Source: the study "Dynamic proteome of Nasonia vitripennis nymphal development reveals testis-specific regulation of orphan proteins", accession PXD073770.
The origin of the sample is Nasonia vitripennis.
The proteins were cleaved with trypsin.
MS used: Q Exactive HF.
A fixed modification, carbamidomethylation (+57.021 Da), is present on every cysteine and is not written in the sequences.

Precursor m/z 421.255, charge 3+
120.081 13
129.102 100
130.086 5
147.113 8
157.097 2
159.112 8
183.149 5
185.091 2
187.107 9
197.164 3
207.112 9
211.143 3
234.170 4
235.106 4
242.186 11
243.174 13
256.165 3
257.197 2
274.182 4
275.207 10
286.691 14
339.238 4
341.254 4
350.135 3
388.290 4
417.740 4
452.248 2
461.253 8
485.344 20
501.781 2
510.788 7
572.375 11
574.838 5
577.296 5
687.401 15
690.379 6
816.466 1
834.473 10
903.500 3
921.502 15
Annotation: 120.081 is Imm-F, 129.102 is y1-H2O, 130.086 is y1-NH3, 147.113 is y1, 157.097 is internal-SP-CO, 159.112 is internal-VS-CO, 183.149 is internal-PI-CO, 185.091 is internal-SP, 187.107 is internal-VS, 207.112 is internal-SF-CO, 211.143 is internal-PI, 235.106 is internal-SF, 242.186 is b2, 243.174 is y4++, 257.197 is y2-H2O, 275.207 is y2, 286.691 is y5++, 339.238 is internal-PIK, 341.254 is b3, 350.135 is internal-SFD, 388.290 is y3, 417.740 is y7++, 452.248 is y8-H2O++, 461.253 is y8++, 485.344 is y4, 501.781 is y9-H2O++, 510.788 is y9++, 572.375 is y5, 574.838 is y10++, 687.401 is y6, 690.379 is b6, 816.466 is y7-H2O, 834.473 is y7, 903.500 is y8-H2O, 921.502 is y8
First choice: LKVSFDSPIKK
Estimated probability: 0.99
Theoretical neutral mass: 1260.7442 Da; Bonds covered: 10 of 10; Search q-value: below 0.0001; Source protein: Apolipophorins (100120378, A0A7M7G5E8); Residues whose order the peaks leave open: none